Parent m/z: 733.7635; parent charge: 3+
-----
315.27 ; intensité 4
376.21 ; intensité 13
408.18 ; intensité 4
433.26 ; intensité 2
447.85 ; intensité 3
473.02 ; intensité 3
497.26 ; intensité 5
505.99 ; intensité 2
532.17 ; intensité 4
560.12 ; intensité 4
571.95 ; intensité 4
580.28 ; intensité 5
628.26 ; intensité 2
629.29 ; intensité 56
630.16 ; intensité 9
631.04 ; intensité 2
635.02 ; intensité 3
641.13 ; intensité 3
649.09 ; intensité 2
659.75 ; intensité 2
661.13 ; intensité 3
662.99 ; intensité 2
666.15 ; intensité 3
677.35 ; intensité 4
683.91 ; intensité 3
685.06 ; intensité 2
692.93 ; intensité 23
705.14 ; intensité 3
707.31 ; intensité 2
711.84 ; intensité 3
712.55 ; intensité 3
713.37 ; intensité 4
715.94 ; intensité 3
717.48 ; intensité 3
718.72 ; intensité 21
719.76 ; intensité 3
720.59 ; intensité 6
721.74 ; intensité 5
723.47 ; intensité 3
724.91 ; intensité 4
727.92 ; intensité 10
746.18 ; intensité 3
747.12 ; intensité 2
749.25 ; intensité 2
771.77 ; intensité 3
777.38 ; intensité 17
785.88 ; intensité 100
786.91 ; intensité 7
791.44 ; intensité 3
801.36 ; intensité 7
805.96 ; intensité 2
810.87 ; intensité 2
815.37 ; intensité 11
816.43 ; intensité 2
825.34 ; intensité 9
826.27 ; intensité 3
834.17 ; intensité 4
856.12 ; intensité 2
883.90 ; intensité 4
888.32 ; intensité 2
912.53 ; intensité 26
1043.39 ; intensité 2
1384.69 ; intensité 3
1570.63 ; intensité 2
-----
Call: [+229.1629]-LNALAISVMNQWPGVK[+229.1629]
Estimated probability: 0.99
Mods: a TMT 6/10/11-plex tag on the N-terminus and a TMT 6/10/11-plex tag on K16
Elemental formula: C95[13C]8H169N23[15N]2O25S
From protein: Sonic hedgehog protein (Shh, Q62226)
Residues: 107-122
Precursor neutral mass: 2198.269 Da
Order not shown by the fragments: L1-I6, S7-M9, N10-Q11, G14-V15
Interpreted peaks:
376.21,y_1
408.18,y_5²⁺
532.17,y_3
571.95,b_9²⁺
629.29,y_4
630.16,y_4 13C
692.93,b_11²⁺
727.92,p-H2O³⁺
777.38,b_12-H2O²⁺ or b_12-NH3²⁺
785.88,b_12²⁺
815.37,y_5
816.43,y_5 13C
825.34,b_6
826.27,b_6 13C
912.53,b_7 or b_15²⁺
1384.69,b_11
1570.63,b_12

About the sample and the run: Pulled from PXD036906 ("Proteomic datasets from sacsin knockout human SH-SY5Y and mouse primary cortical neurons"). The sample was obtained from Mus musculus. The proteins underwent trypsin digestion. Method used for fragmentation: CID. The fragment scans are low resolution (about ±0.5 m/z).